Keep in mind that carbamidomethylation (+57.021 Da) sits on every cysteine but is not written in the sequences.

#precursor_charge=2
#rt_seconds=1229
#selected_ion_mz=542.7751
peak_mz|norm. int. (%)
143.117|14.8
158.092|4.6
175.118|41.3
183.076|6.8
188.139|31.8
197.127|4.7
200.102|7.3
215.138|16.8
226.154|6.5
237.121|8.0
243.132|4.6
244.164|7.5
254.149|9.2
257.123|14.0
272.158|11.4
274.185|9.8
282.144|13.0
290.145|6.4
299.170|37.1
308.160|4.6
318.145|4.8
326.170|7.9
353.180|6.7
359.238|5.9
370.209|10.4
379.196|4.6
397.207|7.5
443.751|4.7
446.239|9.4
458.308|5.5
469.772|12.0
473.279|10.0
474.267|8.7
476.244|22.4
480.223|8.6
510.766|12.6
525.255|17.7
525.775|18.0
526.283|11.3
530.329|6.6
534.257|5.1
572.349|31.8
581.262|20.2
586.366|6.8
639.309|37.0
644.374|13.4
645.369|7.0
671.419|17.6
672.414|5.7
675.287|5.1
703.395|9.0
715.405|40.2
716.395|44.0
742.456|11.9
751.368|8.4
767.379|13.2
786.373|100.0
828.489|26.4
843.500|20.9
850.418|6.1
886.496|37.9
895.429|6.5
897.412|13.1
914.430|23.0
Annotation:
a1: 143.117
y1-NH3: 158.092
y1: 175.118
b2-NH3: 282.144
y2: 290.145
b2: 299.170
b3: 446.239
y4: 476.244
prec-NH3^2: 534.257
y5: 639.309
y6: 786.373
y7-NH3: 897.412
y7: 914.430
Hits: {"(ac)-KQFYSVDR": "95%"}
Molecular formula: C49H73N13O15; Calculated mass: 1083.5349 Da; Bond coverage: 6 of 7; Organism: Homo sapiens; Precursor neutral mass: 1083.536 Da

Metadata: organism=Homo sapiens. Protein amino groups acetylated, ubiquitin removed by USP2 catalytic core, freed lysine amines chemically tagged; ubiquitinated peptides isolated by COFRADIC fractionation; LC-MS/MS on Q Exactive. The sample: run type: fraction series; strain: Jurkat; material: cell lysate; extract: ubiquitinated peptides (COFRADIC enrichment); method: Q Exactive. Enzymatic digestion was performed using trypsin. Tandem mass spectra were obtained by HCD.